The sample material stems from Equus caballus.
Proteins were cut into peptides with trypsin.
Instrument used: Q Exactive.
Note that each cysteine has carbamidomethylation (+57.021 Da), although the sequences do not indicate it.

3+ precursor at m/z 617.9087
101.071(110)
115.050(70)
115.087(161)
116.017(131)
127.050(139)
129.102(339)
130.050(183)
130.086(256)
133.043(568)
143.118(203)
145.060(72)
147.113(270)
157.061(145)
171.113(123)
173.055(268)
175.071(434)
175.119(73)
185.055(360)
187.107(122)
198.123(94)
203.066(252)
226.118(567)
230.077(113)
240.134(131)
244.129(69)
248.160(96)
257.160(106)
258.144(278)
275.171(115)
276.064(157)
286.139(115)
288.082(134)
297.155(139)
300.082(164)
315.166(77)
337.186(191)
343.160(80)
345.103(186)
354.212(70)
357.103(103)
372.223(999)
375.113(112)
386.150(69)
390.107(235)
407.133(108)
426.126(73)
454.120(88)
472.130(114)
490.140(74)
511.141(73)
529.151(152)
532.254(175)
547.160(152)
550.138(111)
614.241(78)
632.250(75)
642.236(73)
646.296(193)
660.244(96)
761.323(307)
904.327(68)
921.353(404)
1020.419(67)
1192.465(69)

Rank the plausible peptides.
1) DSDGDGIGDVCDNCPQK, near certain

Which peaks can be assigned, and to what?
147.113: y1 +K
275.171: y2 +Q
372.223: y3 +P
532.254: y4 +C
646.296: y5 +N
761.323: y6 +D
921.353: y7 +C
1020.419: y8 +V
1192.465: y10 +GD
203.066: b2 +DS
375.113: b4 +DG
490.140: b5 +D
547.160: b6 +G
660.244: b7 +I
129.102: y1-H2O
130.086: y1-NH3
257.160: y2-H2O
258.144: y2-NH3
354.212: y3-H2O
904.327: y7-NH3
185.055: b2-H2O
300.082: b3-H2O
357.103: b4-H2O
472.130: b5-H2O
529.151: b6-H2O
642.236: b7-H2O
175.071: a2
632.250: a7
143.118: int(GI-CO)
145.060: int(DG-CO)
171.113: int(GI)
173.055: int(DG)
198.123: int(PQ-CO)
226.118: int(PQ)
230.077: int(DN)
276.064: int(CD)
286.139: int(DGI)
288.082: int(DGD)
343.160: int(GDGI)
345.103: int(DGDG)
386.150: int(CPQ)
390.107: int(CDN)
550.138: int(CDNC)
101.071: imm(Q)
133.043: imm(C(cam))

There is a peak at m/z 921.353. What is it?
You are looking at y7 at m/z 921.353, which corresponds to the last 7 residues (CDNCPQK), charge 1+.

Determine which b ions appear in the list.
b2, b4, b5, b6 and b7.